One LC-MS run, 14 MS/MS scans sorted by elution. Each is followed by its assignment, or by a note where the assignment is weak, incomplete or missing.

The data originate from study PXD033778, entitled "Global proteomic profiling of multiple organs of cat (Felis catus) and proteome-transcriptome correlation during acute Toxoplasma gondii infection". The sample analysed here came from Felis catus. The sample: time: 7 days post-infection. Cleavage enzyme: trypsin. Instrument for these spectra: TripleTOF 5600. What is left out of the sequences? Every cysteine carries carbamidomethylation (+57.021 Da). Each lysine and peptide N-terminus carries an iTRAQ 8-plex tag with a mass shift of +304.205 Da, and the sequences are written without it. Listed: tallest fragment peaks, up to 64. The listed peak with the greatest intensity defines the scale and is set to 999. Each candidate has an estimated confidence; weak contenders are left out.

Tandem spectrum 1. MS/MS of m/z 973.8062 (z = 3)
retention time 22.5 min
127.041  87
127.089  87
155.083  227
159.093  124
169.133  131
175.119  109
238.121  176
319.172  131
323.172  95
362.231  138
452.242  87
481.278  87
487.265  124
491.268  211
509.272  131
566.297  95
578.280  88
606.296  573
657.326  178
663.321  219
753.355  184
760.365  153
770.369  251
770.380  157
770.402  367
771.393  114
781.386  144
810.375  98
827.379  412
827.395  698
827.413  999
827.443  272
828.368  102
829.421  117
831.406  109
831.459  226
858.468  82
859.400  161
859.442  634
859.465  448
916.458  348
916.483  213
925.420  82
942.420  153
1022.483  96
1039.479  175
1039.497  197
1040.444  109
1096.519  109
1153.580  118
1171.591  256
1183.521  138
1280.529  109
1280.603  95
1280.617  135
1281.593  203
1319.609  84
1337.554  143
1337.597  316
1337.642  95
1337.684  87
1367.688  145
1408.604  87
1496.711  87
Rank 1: no reliable match

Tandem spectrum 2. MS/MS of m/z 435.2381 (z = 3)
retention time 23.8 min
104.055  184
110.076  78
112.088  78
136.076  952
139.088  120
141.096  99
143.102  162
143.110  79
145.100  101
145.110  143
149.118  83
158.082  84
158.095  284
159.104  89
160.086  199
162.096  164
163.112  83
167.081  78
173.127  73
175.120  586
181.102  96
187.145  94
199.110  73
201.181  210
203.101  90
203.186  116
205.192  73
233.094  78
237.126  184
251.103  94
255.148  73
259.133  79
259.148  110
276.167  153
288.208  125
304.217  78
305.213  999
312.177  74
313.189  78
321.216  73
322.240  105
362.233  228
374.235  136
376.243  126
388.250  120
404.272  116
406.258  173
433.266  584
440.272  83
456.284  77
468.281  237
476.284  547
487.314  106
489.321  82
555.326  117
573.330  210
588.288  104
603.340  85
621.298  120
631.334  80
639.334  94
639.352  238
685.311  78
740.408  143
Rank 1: QMTYSLTR
Confidence: 80%
Alternatives: none close
Fragment annotation:
mz,ion
305.213,whole tag
136.076,Imm-Y
175.120,y1
433.266,b1
476.284,y4
158.095,y1-NH3
639.352,y5
104.055,Imm-M
276.167,y2
740.408,y6
112.088,Imm-R-NH3

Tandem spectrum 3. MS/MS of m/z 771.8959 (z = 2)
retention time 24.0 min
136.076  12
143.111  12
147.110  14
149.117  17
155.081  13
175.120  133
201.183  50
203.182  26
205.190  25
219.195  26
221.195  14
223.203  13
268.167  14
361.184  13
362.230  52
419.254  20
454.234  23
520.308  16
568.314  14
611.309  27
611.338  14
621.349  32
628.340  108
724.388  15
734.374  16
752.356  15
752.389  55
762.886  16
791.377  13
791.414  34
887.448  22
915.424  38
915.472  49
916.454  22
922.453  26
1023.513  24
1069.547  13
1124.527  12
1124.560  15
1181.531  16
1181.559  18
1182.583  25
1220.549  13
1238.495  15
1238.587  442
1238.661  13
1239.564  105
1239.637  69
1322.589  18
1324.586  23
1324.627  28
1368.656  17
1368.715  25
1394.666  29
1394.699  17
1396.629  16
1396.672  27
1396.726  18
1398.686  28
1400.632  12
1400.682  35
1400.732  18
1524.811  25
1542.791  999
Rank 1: no reliable match

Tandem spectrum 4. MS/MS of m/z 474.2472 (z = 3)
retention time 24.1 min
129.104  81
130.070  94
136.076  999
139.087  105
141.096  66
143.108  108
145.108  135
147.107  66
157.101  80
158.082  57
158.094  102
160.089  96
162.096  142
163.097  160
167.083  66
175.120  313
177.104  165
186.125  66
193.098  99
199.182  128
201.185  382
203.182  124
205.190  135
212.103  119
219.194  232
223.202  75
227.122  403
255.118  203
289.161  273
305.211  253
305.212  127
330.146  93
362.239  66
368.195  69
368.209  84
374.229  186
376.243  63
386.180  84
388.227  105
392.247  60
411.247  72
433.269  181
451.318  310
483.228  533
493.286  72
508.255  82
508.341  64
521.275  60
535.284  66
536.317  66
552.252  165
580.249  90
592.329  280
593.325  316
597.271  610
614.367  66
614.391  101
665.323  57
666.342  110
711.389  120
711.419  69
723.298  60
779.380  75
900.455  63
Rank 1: no peptide assigned

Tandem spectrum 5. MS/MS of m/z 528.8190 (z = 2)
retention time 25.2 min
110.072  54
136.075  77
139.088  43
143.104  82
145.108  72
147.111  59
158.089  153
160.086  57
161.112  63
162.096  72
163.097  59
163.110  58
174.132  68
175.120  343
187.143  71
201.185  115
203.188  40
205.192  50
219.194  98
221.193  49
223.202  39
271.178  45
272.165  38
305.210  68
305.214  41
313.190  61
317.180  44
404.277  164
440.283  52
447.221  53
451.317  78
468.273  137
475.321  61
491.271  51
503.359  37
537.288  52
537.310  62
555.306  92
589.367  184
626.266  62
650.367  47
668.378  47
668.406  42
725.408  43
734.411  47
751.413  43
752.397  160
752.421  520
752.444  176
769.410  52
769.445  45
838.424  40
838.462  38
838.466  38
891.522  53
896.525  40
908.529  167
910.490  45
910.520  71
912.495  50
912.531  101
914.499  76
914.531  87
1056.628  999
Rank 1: not identified

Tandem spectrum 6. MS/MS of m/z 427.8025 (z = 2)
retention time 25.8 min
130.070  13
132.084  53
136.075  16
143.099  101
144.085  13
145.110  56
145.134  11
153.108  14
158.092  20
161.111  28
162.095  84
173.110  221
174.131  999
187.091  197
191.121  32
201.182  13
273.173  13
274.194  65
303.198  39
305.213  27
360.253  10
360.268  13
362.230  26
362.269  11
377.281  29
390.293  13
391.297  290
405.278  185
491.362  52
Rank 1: none found

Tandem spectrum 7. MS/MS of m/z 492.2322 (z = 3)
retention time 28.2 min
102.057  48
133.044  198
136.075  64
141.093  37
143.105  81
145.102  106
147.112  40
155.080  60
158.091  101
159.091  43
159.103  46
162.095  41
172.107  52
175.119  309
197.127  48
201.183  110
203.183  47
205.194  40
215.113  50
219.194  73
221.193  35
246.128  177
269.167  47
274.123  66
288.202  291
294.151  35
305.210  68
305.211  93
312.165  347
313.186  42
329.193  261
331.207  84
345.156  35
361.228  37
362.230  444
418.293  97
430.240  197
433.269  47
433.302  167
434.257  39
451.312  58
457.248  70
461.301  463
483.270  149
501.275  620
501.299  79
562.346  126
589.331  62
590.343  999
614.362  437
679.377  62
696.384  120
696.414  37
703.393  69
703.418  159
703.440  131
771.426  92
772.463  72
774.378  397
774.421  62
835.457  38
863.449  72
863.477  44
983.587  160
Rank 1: unknown

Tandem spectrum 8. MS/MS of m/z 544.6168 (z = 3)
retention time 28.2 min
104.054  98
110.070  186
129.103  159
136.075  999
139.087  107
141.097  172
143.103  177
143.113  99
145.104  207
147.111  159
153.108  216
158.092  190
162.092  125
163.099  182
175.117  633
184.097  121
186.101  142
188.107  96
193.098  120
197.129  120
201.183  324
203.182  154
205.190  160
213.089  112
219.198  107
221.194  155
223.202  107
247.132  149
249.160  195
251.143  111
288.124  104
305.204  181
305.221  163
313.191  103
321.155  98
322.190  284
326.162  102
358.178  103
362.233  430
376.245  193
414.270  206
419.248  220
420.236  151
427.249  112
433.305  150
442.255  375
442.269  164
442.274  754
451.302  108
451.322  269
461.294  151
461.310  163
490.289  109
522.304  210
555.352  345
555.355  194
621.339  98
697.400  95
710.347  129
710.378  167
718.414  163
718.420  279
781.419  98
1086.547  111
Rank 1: no reliable match

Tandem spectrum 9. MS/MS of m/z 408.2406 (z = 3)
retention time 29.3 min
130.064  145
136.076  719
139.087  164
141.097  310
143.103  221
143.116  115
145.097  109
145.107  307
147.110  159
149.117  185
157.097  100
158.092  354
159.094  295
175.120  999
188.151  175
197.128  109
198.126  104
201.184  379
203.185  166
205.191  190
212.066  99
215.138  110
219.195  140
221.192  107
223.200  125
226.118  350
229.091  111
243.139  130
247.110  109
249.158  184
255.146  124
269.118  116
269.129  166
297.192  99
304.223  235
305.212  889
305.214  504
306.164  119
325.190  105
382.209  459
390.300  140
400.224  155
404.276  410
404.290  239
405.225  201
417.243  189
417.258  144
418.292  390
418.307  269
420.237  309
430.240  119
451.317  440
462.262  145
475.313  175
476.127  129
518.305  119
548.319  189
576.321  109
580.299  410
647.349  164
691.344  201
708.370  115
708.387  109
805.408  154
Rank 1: VATELVMR
Confidence: 95%
Alternatives: none close
Fragment annotation:
mz,ion
175.120,y1
305.212,whole tag
404.276,b1
158.092,y1-NH3
405.225,y3
475.313,b2
647.349,y5
306.164,y2
518.305,y4

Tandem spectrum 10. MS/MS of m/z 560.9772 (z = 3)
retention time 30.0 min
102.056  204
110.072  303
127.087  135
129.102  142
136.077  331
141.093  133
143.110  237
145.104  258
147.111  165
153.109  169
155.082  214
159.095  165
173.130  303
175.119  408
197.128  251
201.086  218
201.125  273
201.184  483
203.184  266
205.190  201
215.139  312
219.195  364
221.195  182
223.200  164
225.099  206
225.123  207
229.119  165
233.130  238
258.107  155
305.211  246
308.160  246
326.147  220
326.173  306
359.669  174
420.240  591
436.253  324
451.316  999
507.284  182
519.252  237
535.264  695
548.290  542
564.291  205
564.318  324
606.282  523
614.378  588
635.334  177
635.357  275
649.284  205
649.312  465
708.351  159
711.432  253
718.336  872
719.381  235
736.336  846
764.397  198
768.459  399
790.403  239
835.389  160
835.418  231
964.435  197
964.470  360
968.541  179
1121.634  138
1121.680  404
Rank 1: no peptide assigned

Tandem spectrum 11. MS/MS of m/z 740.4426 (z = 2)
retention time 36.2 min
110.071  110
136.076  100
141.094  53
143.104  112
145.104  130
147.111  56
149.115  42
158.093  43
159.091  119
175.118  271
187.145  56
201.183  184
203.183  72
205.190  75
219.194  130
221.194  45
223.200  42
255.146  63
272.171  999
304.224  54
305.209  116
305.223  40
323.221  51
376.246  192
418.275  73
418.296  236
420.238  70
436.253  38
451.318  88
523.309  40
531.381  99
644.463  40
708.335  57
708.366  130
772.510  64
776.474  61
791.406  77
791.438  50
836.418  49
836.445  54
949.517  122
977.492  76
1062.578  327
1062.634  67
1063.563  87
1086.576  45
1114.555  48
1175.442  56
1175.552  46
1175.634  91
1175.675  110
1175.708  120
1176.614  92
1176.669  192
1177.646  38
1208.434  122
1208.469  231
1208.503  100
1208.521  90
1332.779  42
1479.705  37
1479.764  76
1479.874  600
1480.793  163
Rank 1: LLLQPSSYVR
Confidence: 70%
Alternatives: none close
Fragment annotation:
mz,ion
1479.874,parent
1062.578,y9
175.118,y1
418.296,b1
708.366,y6
949.517,y8
136.076,Imm-Y
531.381,b2
772.510,b4
836.418,y7
158.093,y1-NH3
644.463,b3

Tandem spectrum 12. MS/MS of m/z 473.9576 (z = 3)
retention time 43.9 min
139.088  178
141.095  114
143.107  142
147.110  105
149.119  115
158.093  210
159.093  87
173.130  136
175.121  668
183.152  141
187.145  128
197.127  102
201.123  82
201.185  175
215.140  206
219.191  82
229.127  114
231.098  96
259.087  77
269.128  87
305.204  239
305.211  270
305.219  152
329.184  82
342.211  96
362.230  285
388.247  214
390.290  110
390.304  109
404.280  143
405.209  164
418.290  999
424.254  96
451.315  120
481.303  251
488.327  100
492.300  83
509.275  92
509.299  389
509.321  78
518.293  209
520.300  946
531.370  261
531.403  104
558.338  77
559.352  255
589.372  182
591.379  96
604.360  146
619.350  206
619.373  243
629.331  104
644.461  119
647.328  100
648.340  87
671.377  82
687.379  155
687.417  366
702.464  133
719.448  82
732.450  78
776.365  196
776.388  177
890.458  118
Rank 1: IITTDLRQR
Confidence: 30%
Alternatives: TNVIQSLLAR isolated at M+1, 25%
Another sequence also explains some of the peaks.
Fragment annotation (best match):
mz,ion
418.290,b1
175.121,y1
531.370,b2
559.352,b7^2
158.093,y1-NH3
687.379,y5
390.304,a1

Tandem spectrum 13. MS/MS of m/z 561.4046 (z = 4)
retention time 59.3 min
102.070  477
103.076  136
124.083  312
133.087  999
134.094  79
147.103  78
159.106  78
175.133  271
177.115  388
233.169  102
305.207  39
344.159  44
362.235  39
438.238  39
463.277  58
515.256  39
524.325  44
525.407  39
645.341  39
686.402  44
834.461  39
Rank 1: no reliable match

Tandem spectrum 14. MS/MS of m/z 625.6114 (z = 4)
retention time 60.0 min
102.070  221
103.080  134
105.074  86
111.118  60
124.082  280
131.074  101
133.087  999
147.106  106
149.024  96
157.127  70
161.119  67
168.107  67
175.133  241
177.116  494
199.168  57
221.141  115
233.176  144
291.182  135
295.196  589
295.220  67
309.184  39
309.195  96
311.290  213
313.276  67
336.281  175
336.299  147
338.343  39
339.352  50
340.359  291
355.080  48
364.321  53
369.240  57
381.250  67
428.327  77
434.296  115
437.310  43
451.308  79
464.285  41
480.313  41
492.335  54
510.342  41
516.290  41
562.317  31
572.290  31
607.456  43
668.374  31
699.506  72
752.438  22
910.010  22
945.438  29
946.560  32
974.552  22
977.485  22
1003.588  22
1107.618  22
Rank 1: no confident match